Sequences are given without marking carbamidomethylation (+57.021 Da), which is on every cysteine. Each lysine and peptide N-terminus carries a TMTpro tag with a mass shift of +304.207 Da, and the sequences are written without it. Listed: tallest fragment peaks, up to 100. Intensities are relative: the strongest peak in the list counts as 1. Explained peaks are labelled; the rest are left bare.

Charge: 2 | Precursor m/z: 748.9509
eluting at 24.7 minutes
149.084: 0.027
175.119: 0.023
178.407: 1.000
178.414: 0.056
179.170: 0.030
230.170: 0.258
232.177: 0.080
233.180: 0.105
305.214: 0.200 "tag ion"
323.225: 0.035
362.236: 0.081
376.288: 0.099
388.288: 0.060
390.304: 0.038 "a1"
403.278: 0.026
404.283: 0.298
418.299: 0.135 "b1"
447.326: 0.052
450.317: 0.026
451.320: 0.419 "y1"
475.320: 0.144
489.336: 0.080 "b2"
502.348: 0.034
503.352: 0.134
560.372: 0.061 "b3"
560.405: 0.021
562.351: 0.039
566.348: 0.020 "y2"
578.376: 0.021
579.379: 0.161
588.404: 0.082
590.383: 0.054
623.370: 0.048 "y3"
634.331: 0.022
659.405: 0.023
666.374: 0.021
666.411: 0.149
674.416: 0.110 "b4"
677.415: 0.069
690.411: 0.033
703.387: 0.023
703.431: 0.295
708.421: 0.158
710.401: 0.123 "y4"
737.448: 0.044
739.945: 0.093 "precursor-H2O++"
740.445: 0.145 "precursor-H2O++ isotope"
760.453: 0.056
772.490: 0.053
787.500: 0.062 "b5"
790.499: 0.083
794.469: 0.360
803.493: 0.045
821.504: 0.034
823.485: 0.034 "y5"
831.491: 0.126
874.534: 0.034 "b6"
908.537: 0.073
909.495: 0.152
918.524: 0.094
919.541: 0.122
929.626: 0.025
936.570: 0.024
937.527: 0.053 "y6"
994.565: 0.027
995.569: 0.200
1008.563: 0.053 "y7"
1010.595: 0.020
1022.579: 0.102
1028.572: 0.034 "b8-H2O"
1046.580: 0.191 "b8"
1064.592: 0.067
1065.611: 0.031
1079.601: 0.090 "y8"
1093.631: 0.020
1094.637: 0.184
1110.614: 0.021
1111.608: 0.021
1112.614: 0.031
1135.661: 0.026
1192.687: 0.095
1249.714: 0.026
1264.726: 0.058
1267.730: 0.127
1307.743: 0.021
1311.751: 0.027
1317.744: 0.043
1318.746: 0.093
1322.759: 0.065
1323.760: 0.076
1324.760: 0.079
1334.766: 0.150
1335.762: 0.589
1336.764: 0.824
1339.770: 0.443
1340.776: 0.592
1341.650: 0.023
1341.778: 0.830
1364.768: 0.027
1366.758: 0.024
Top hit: LAANISGDK
Estimated confidence: 0.99
PTMs: only the fixed ones; Formula: C53[13C]14H115N13[15N]4O20; Monoisotopic mass: 1495.8855 Da; Precursor error: +1.1 ppm; Organism: Homo sapiens; Observed mass: 1495.887 Da; Stretches of unproven order: none
Probably co-isolated: VVSSIEQK, charge 2, m/z 749.46; its peaks: b2 503.352, y2 579.379, b3 590.383, b4 677.415, y3 708.421, b5 790.499, y4 821.504, y5 908.537, b6 919.541, y6 995.569, y7 1094.637

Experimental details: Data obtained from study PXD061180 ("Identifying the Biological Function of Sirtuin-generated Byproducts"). organism=Homo sapiens. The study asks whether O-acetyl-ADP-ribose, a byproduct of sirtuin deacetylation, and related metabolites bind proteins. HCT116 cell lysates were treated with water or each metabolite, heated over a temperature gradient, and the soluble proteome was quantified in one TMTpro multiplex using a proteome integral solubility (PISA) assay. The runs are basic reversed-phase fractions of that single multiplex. Conditions of this sample: strain: HCT116; material: cell lysate; extract: soluble fraction after 48-58 °C heat gradient; multiplexed treatments: water control, O-acetyl-ADP-ribose, ADP-ribose, nicotinamide, NAD, AMP (1 mM each). The protease used was trypsin. The instrument was Orbitrap Fusion Lumos, and the fragmentation method was HCD.